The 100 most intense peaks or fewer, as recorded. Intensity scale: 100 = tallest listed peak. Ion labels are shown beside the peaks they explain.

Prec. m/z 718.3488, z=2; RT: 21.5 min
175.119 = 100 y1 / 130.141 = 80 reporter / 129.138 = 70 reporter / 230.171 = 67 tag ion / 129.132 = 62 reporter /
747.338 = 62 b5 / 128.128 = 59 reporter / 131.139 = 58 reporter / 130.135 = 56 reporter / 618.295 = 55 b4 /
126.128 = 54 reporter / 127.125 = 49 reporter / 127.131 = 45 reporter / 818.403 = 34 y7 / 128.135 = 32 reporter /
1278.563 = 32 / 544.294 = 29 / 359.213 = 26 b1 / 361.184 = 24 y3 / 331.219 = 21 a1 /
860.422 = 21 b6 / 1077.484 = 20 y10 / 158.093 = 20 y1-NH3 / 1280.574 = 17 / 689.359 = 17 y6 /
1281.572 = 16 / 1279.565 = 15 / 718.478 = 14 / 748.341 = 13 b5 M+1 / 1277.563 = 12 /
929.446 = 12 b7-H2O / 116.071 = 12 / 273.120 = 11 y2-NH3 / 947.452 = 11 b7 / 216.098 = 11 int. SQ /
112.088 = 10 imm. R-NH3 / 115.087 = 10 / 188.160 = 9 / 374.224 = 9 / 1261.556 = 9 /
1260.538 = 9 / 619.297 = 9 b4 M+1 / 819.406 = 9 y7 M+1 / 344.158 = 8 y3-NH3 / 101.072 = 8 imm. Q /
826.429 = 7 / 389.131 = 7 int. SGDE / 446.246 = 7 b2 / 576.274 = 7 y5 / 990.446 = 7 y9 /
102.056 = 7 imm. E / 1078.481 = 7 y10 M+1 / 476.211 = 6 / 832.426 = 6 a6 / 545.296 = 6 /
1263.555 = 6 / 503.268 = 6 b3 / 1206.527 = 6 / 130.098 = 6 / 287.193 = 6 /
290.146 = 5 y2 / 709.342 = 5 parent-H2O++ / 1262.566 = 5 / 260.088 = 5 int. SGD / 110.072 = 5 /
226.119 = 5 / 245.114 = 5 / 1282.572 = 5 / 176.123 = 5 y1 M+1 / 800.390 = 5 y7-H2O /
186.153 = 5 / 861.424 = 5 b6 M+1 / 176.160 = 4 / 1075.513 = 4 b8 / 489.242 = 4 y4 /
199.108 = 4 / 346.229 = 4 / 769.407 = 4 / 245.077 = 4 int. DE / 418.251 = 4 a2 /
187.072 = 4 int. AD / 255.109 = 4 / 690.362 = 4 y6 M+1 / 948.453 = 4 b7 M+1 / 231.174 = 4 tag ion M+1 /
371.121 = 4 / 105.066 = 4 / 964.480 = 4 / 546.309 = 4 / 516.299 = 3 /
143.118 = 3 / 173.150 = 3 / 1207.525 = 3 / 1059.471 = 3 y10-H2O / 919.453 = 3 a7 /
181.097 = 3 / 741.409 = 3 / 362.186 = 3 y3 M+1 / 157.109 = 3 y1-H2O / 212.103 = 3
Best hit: (tmt)-ESGDELSQADR 99%
Modifications: a TMT 6/10/11-plex tag on the N-terminus | Elemental formula: C54[13C]4H95N16[15N]O25 | Monoisotopic mass: 1434.6790 Da | Share of listed intensity explained: 80% | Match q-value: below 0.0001 | Protein's organism: Mus musculus | Precursor neutral mass: 1434.683 Da

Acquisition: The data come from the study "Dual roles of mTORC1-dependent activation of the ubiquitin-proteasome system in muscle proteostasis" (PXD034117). This one is from Mus musculus. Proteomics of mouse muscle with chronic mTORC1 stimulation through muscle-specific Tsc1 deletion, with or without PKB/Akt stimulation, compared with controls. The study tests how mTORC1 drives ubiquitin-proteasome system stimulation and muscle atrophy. The sample: material: skeletal muscle. Cleavage enzyme: trypsin. Data acquired on Q Exactive HF.